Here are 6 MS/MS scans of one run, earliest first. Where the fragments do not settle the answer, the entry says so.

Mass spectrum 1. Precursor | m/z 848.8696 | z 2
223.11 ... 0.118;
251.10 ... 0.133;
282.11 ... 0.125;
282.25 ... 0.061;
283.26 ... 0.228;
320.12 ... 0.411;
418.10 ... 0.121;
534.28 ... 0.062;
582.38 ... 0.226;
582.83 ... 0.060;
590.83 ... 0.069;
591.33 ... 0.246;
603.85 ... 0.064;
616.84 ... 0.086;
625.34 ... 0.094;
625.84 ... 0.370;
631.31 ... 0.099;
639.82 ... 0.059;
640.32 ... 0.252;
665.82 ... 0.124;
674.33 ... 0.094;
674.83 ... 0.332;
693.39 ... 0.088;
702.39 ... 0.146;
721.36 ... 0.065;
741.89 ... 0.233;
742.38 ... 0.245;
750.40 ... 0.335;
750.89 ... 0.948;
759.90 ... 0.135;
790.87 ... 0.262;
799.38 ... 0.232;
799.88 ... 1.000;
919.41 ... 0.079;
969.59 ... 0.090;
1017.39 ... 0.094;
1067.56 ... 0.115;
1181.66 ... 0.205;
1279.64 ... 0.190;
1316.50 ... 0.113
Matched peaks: 283.26 (y2 +K[+4.0251]K[+4.0251]), 1067.56 (y9), 534.28 (y9^2), 1279.64 (y11 +PD), 640.32 (y11^2), 251.10 (b2 +SY), 418.10 (b3 +S[+79.9663]), 969.59 (y9-H3PO4), 1181.66 (y11-H3PO4), 591.33 (y11-H3PO4^2), 631.31 (y11-H2O^2), 674.83 (y12-H3PO4^2), 320.12 (b3-H3PO4), 1017.39 (b9-H3PO4), 1316.50 (b12-H3PO4), 223.11 (a2), 799.88 (precursor-H3PO4^2)
Possible sequences:
1) SYS[+79.9663]PDGK[+4.0251]ES[+79.9663]PSDK[+4.0251]K[+4.0251]: 90%
Monoisotopic mass: 1695.7183 Da | From protein: Matrin-3 (MATR3, P43243) | Stretches of unproven order: S1-Y2, P4-D5, G6-D12

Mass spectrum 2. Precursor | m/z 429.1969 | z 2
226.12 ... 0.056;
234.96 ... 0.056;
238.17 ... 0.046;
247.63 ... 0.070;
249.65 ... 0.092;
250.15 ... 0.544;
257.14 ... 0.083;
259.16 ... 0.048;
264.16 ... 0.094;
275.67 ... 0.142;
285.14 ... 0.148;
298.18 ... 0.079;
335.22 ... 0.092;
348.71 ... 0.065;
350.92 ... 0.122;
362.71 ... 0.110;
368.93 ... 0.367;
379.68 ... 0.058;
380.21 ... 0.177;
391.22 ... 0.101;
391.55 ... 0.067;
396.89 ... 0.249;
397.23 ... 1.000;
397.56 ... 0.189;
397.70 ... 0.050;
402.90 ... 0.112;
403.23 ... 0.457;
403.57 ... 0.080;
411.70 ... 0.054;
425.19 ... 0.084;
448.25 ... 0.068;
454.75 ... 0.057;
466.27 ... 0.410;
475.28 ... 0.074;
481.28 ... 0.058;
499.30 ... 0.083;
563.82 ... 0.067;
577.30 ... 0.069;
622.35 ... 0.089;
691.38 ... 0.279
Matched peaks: 238.17 (y2 +SK[+4.0251]), 335.22 (y3 +P), 285.14 (b2 +HF), 475.28 (y5-H3PO4), 622.35 (y6-H3PO4), 425.19 (b4-H3PO4), 257.14 (a2), 380.21 (precursor-H3PO4^2)
Possible sequences:
1) HFAS[+79.9663]PSK[+4.0251]: 70%
2) anything else: 30%

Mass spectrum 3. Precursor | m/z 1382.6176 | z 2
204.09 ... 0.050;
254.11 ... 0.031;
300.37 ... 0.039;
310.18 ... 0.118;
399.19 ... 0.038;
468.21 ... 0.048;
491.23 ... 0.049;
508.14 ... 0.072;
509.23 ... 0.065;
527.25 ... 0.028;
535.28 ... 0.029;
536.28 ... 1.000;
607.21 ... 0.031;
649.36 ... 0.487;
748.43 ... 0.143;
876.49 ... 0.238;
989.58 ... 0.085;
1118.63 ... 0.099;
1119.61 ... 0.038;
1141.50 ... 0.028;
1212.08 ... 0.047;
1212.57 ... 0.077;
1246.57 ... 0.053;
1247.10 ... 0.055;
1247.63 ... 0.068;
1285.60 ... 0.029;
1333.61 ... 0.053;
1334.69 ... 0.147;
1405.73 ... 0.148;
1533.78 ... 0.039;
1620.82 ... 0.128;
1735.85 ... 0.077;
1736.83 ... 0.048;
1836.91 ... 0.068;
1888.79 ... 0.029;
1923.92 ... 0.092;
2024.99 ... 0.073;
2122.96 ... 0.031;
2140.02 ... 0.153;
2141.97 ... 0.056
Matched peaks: 310.18 (y2 +ER[+6.0201]), 536.28 (y4 +PE), 649.36 (y5 +L), 748.43 (y6 +V), 876.49 (y7 +Q), 989.58 (y8 +I), 1118.63 (y9 +E), 1334.69 (y11 +SE), 1405.73 (y12 +A), 1533.78 (y13 +Q), 1620.82 (y14 +S), 1735.85 (y15 +D), 1836.91 (y16 +T), 1923.92 (y17 +S), 2024.99 (y18 +T), 2140.02 (y19 +D), 1212.08 (y22^2 +PSV), 2122.96 (y19-NH3), 1246.57 (y23-H3PO4^2), 508.14 (b5-H2O), 527.25 (b6-H3PO4), 607.21 (b6-H2O), 1333.61 (precursor-H3PO4^2), 399.19 (internal PSVD), 1212.57 (y22^2+i)
Possible sequences:
1) SSS[+79.9663]PSVDTSTDSQASEEIQVLPEER[+6.0201]: 80%
2) SS[+79.9663]SPSVDTSTDSQASEEIQVLPEER[+6.0201]: 10%
From protein: Histone-lysine N-methyltransferase 2A (KMT2A, Q03164)

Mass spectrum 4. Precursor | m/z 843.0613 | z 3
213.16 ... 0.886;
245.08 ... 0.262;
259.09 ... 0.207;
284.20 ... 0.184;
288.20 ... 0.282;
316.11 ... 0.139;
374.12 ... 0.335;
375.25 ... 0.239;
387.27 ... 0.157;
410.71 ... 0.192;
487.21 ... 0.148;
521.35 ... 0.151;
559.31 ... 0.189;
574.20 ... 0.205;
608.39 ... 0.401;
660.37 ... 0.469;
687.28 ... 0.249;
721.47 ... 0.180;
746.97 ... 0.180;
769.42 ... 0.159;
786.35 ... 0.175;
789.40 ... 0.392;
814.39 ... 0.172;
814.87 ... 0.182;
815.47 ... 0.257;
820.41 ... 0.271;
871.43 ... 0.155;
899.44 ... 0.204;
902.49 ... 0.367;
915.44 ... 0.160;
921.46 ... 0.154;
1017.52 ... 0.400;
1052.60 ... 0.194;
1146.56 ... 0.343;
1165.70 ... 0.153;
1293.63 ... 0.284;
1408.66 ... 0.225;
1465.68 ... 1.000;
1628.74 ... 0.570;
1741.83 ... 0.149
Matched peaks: 288.20 (y2 +HK[+4.0251]), 387.27 (y3 +V), 559.31 (y5 +GD), 660.37 (y6 +T), 789.40 (y7 +E), 902.49 (y8 +L), 1017.52 (y9 +D), 1146.56 (y10 +E), 1293.63 (y11 +F), 1408.66 (y12 +D), 1465.68 (y13 +G), 1628.74 (y14 +Y), 814.87 (y14^2), 1741.83 (y15 +L), 871.43 (y15^2), 213.16 (b2 +VL), 284.20 (b3 +A), 786.35 (b7), 899.44 (b8 +L), 245.08 (internal ED), 259.09 (internal EE), 316.11 (internal AED), 374.12 (internal EDE), 487.21 (internal DEEL)
Possible sequences:
1) VLAEDEELYGDFEDLETGDVHK[+4.0251]: 99%
Monoisotopic mass: 2526.1588 Da | From protein: Ribosome biogenesis protein BMS1 homolog (BMS1, Q14692) | Stretches of unproven order: V1-L2, E4-E7, G18-D19, H21-K22

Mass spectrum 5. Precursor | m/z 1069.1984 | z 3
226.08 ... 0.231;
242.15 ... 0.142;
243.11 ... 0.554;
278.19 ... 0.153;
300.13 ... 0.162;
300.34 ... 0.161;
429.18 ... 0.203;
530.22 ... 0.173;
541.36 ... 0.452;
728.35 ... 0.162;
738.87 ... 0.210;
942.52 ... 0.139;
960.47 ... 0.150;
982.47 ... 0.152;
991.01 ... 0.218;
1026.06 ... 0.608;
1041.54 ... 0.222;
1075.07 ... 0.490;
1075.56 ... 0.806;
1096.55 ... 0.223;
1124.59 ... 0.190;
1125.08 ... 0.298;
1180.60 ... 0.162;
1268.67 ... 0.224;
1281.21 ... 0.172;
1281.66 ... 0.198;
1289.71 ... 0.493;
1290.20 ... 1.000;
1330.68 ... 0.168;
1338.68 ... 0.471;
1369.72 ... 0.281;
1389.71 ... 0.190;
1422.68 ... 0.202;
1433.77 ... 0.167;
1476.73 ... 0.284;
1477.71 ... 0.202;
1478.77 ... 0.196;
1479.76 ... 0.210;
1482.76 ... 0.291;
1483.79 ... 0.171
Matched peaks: 541.36 (y4), 1476.73 (y13), 738.87 (y13^2), 991.01 (y17^2), 1075.07 (y19^2 +PA), 1124.59 (y20^2 +V), 1338.68 (y24^2), 243.11 (b2 +NQ), 300.13 (b3 +G), 429.18 (b4 +E), 530.22 (b5 +T), 1026.06 (y19-H3PO4^2), 1180.60 (y21-NH3^2), 1281.66 (y23-NH3^2), 1289.71 (y24-H3PO4^2), 226.08 (b2-NH3), 1075.56 (y19^2+i), 1125.08 (y20^2+i), 1290.20 (y24-H3PO4^2+i)
Possible sequences:
1) NQGETPTTEVPAPFFLPASLSANNT[+79.9663]PTR[+6.0201]R[+6.0201]: 55%
2) NQGETPTTEVPAPFFLPASLS[+79.9663]ANNTPTR[+6.0201]R[+6.0201]: 15%
3) NQGETPTTEVPAPFFLPAS[+79.9663]LSANNTPTR[+6.0201]R[+6.0201]: 15%
From protein: Cell division cycle protein 23 homolog (CDC23, Q9UJX2)

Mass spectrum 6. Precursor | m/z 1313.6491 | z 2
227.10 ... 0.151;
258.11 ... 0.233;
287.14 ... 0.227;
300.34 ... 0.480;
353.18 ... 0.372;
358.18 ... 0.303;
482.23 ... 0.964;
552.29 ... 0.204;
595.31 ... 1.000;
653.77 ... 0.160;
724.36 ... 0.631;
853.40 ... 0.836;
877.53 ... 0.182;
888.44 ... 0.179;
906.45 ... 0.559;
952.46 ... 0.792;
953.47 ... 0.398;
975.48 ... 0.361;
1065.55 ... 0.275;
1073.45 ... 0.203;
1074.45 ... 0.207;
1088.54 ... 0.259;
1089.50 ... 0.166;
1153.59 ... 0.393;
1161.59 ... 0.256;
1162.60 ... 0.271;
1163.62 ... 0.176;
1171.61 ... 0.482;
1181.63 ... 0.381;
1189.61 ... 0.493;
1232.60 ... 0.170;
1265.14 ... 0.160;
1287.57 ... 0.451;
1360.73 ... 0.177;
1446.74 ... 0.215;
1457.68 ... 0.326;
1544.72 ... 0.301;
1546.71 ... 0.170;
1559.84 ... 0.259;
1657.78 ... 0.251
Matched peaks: 552.29 (y5), 906.45 (y8 +PEQ), 1073.45 (y9 +S[+79.9663]), 1287.57 (y11 +TL), 1457.68 (y13 +GL), 1544.72 (y14 +S), 1657.78 (y15 +L), 888.44 (y8-H2O), 975.48 (y9-H3PO4), 1088.54 (y10-H3PO4), 1189.61 (y11-H3PO4), 1446.74 (y14-H3PO4), 1559.84 (y15-H3PO4), 353.18 (b3-NH3), 482.23 (b4-NH3), 595.31 (b5-NH3), 724.36 (b6-NH3), 853.40 (b7-NH3), 952.46 (b8-NH3), 1065.55 (b9-NH3), 227.10 (internal PE), 258.11 (internal QE), 1074.45 (y9+i)
Possible sequences:
1) QIQELEEVLSGLTLS[+79.9663]PEQGTNEK[+4.0251]: 90%
Monoisotopic mass: 2625.2724 Da | From protein: Transcription termination factor 2 (TTF2, Q9UNY4) | Stretches of unproven order: Q1-V8, G11-L12, T13-L14, P16-Q18, G19-K23

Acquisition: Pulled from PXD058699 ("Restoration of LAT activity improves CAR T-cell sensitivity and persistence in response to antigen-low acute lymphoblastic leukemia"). Species of origin: Homo sapiens. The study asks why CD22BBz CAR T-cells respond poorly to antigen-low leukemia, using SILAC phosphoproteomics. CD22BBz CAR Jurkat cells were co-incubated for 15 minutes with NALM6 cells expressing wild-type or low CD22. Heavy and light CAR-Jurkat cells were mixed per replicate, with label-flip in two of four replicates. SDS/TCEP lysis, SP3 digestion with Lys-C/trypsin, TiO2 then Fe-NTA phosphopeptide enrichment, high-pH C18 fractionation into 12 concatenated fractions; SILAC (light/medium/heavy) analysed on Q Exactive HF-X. Conditions of this sample: strain: Jurkat (CD22BBz CAR clone) co-incubated with NALM6; material: cells; time: 15 min co-incubation; extract: phosphopeptides (TiO2 and Fe-NTA enrichment); fraction: high pH fraction 11. Digestion protease: trypsin. Acquired on Q Exactive HF-X with HCD.